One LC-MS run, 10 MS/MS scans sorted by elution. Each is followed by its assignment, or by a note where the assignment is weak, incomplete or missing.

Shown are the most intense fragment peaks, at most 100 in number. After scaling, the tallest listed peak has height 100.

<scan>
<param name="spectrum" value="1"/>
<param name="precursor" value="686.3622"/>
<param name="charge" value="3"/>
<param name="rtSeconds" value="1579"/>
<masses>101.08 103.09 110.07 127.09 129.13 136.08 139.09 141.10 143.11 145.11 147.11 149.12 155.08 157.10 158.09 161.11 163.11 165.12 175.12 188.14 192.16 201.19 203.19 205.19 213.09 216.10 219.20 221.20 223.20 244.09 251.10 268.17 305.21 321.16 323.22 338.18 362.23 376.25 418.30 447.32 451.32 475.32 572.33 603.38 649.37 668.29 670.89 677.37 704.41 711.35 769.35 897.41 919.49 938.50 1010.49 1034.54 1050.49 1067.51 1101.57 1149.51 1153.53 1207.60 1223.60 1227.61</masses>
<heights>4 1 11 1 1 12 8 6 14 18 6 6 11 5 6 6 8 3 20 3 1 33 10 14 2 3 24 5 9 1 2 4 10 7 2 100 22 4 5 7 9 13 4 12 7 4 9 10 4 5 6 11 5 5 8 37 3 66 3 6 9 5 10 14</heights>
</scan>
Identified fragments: nothing assigned
Best candidate: unknown

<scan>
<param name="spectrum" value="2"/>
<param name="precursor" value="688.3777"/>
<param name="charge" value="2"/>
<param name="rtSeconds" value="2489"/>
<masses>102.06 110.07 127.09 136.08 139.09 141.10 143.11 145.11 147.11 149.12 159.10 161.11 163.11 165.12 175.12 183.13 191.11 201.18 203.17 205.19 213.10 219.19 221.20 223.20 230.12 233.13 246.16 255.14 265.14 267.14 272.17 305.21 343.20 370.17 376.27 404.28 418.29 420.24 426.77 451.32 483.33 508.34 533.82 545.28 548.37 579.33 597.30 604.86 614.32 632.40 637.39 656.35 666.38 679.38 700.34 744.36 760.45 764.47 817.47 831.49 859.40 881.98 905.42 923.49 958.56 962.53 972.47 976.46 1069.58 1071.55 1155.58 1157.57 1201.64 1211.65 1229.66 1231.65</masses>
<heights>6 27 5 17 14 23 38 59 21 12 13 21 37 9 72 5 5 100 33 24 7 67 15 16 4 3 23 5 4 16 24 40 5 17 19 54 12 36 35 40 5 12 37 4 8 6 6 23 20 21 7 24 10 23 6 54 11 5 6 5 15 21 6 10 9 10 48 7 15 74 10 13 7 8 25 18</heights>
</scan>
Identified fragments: [(175.12, "y1 +R"), (545.28, "y5"), (744.36, "y8 +GAA"), (859.40, "y9 +D"), (972.47, "y10 +L"), (404.28, "b1 +[+304.2054]-V"), (632.40, "b3 +LD"), (760.45, "b5 +GA"), (831.49, "b6 +A"), (1201.64, "b10"), (370.17, "y3-NH3"), (679.38, "precursor-H2O 2+"), (230.12, "internal-AGT"), (305.21, "intact tag")]
Best candidate: [+304.2054]-VLDGAAGTPDR [85%]
Share of listed intensity explained: 24%
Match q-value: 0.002
Residues the ladder does not order: G4-A5, G7-D10

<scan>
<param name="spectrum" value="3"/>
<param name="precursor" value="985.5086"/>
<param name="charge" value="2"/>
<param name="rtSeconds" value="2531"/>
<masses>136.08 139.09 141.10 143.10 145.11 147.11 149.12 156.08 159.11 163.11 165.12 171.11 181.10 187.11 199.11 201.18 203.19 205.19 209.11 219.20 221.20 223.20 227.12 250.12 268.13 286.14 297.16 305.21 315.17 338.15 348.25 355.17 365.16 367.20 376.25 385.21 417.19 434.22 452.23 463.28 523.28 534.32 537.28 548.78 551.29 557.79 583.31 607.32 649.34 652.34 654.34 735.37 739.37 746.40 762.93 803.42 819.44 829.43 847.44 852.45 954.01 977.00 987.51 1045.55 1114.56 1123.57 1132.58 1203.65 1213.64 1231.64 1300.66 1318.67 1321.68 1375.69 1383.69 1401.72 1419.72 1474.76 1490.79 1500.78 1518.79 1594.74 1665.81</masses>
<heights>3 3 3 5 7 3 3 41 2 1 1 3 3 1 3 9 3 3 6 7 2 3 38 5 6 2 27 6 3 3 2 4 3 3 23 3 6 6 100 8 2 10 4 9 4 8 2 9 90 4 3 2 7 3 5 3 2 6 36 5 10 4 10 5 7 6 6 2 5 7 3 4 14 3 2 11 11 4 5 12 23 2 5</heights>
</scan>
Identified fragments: nothing assigned
Best candidate: unassigned

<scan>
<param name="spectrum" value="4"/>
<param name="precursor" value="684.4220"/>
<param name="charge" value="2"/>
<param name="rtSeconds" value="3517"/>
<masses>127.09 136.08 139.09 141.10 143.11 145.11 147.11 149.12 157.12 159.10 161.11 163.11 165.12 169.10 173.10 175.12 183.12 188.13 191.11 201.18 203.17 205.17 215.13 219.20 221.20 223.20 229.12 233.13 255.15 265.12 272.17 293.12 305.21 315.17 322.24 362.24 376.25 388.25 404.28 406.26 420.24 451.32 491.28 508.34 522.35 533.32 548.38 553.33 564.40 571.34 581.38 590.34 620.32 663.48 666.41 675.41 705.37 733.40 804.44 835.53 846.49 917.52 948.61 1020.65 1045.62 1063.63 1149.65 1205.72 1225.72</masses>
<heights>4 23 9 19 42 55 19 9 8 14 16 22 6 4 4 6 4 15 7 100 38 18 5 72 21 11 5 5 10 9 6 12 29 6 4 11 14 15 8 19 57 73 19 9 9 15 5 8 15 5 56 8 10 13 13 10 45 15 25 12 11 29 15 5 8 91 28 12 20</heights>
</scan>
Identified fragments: [(451.32, "y1 +K[+304.2054]"), (564.40, "y2 +L"), (663.48, "y3 +V"), (835.53, "y5 +DG"), (948.61, "y6 +L"), (420.24, "b1 +[+304.2054]-D"), (533.32, "b2 +L"), (705.37, "b4 +DG"), (804.44, "b5 +V"), (917.52, "b6 +L"), (675.41, "precursor-H2O 2+"), (305.21, "intact tag")]
Best candidate: [+304.2054]-DLDGVLK[+304.2054] [35%]; or [+304.2054]-DLGDVLK[+304.2054] [5%]
The peaks leave doubt about the order of one residue pair.

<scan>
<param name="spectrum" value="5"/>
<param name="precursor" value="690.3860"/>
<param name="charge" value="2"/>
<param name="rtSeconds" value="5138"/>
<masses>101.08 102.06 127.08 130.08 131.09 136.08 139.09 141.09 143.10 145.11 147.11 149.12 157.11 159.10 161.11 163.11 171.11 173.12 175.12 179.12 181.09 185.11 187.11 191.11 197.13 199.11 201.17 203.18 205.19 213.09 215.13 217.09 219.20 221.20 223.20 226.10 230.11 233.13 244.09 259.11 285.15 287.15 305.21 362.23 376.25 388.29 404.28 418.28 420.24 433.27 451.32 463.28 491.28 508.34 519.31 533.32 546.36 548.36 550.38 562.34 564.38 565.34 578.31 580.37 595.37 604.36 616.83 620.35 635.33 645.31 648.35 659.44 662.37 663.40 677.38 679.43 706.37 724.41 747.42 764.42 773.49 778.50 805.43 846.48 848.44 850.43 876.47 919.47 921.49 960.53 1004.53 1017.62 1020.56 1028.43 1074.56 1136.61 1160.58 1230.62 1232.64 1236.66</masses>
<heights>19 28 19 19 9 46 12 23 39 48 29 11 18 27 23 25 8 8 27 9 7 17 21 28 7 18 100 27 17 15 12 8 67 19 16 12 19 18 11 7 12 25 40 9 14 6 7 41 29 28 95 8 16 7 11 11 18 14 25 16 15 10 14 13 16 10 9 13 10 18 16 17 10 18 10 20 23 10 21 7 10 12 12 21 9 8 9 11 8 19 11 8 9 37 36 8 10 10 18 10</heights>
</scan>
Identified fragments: nothing assigned
Best candidate: unknown
Part of the spectrum fits: [+304.2054]-DVTGSC[+45.9877]DPYVEVK[+304.2054], charge 3, m/z 689.35; its peaks: y1 451.32, b2 519.31, b3 620.35, b4 677.38, y3 679.43, y4 778.50, b7 1028.43

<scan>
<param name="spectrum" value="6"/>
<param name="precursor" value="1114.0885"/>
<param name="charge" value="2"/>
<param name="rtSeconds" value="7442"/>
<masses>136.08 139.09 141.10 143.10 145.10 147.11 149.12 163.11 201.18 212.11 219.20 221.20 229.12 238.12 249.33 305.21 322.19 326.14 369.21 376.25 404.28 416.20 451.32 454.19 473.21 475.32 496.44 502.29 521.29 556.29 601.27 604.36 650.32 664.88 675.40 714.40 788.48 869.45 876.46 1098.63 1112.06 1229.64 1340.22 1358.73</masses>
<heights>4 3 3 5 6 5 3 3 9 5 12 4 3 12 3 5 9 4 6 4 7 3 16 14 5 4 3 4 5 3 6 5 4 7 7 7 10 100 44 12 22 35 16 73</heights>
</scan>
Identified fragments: nothing assigned
Best candidate: none found

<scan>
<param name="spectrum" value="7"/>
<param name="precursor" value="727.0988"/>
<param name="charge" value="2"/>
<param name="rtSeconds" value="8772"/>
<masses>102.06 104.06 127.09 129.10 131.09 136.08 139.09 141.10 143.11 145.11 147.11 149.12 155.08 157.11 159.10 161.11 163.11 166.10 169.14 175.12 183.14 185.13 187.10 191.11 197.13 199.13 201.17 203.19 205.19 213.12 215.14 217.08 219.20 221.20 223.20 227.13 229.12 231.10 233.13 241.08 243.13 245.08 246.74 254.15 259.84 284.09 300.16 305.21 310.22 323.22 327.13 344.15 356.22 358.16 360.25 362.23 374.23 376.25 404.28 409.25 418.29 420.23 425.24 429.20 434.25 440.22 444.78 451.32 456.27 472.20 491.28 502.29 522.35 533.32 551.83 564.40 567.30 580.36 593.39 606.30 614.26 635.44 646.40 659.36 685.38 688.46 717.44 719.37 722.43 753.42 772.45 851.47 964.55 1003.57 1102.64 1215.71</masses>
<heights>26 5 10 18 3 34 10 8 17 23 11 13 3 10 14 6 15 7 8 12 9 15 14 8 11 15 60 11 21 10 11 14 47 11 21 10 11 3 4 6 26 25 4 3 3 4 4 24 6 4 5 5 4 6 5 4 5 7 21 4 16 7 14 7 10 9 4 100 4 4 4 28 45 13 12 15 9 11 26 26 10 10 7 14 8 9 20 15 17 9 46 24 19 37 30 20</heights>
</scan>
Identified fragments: nothing assigned
Best candidate: no peptide assigned

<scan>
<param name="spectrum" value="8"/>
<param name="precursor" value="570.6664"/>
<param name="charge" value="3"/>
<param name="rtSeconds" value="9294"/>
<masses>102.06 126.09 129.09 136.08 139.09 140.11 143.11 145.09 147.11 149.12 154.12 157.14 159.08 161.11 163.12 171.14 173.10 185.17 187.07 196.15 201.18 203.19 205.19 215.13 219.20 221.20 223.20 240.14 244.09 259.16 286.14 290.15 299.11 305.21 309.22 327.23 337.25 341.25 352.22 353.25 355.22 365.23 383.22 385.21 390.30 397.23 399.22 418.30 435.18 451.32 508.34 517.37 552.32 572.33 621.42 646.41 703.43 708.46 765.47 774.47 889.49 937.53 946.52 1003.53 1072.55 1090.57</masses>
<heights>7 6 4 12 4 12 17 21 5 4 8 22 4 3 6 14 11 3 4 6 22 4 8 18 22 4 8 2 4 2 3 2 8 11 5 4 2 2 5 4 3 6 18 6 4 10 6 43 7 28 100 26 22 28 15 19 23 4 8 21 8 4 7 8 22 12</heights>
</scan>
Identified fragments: [(451.32, "y1 +K[+304.2054]"), (508.34, "y2 +G"), (621.42, "y3 +I"), (708.46, "y4 +S"), (765.47, "y5 +G"), (418.30, "b1 +[+304.2054]-L"), (517.37, "b2 +V"), (646.41, "b3 +E"), (703.43, "b4 +G"), (774.47, "b5 +A"), (1072.55, "b9-NH3"), (390.30, "a1"), (187.07, "internal-EG"), (305.21, "intact tag")]
Best candidate: [+304.2054]-LVEGANGGSIGK[+304.2054] [90%]
Share of listed intensity explained: 43%
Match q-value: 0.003
Residues the ladder does not order: N6-G7

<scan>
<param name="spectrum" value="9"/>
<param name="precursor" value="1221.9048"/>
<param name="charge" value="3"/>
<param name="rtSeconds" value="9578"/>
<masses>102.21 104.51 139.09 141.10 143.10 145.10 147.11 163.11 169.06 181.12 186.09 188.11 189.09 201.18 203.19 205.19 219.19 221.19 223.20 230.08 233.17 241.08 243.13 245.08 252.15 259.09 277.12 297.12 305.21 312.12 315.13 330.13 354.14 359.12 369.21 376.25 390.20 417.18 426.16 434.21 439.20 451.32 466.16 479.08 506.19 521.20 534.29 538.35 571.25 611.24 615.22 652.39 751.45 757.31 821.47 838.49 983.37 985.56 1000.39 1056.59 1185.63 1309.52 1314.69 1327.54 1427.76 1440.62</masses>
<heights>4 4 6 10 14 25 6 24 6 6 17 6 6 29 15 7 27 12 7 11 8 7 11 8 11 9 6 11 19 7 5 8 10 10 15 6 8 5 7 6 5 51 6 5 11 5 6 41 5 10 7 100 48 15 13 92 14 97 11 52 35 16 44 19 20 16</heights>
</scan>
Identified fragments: nothing assigned
Best candidate: no peptide assigned

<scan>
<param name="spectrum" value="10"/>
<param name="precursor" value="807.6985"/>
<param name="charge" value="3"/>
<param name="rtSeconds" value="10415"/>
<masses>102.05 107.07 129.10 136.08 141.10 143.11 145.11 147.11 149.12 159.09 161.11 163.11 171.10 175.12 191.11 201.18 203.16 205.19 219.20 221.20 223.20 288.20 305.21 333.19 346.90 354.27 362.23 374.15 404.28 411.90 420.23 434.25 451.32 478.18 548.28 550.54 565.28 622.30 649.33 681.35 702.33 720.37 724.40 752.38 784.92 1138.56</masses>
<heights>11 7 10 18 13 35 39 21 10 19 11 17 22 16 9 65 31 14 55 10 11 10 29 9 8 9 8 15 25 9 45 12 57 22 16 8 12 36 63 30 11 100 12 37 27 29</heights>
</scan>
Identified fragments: nothing assigned
Best candidate: no peptide assigned

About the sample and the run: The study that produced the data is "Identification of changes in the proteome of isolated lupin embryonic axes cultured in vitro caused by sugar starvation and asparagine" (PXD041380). The study covers Lupinus albus and Lupinus mutabilis. The study asks how sugar starvation and asparagine feeding change the proteome of lupin embryonic axes, with a focus on lipid breakdown, peroxisomes and autophagy. Embryonic axes of white lupin and Andean lupin were isolated from imbibed seeds and cultured for 96 h in the dark on Heller medium with or without 60 mM sucrose, each with or without 35 mM asparagine. Proteins were compared by multiplexed iTRAQ labelling in three independent experiments. The digestion used trypsin. Instrument: Q Exactive.